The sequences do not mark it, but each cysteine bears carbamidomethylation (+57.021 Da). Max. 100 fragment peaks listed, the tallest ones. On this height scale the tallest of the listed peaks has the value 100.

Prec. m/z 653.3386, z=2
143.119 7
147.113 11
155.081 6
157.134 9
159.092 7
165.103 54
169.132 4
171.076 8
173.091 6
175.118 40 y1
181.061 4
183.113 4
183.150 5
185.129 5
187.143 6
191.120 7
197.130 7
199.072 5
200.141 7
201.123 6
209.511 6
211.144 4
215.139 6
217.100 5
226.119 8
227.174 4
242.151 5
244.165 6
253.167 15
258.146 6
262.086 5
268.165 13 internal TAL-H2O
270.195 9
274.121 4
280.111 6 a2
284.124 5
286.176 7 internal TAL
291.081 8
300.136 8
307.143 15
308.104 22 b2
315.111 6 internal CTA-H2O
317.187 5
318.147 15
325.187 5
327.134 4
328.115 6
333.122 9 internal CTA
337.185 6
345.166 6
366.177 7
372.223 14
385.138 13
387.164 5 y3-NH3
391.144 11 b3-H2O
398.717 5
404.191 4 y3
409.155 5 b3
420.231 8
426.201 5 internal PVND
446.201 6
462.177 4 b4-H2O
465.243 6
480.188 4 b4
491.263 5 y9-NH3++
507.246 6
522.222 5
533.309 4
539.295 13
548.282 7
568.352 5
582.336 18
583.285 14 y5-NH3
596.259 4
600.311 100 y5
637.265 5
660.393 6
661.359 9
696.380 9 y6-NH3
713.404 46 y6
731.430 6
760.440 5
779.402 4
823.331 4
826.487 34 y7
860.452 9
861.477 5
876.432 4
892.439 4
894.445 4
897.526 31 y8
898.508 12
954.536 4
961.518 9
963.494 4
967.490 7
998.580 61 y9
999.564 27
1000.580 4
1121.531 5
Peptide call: FCTALLPVNDR, probability 99%
Elemental formula: C57H92N16O17S
Calculated mass: 1304.6547 Da
Explained intensity: 43%
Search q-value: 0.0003
Protein match: Phospholipase A1 member A (PLA1A, Q53H76)
Protein positions: 419-429
Protein's organism: Homo sapiens
Precursor neutral mass: 1304.663 Da
Order not fixed by the main ion series: F1-C2, P7-V8, N9-D10

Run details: The sample comes from Homo sapiens. Sample details: material: whole ejaculate; clinical group: healthy normozoospermic fertile. enzyme=trypsin. Mass spectrometer used: Q Exactive HF.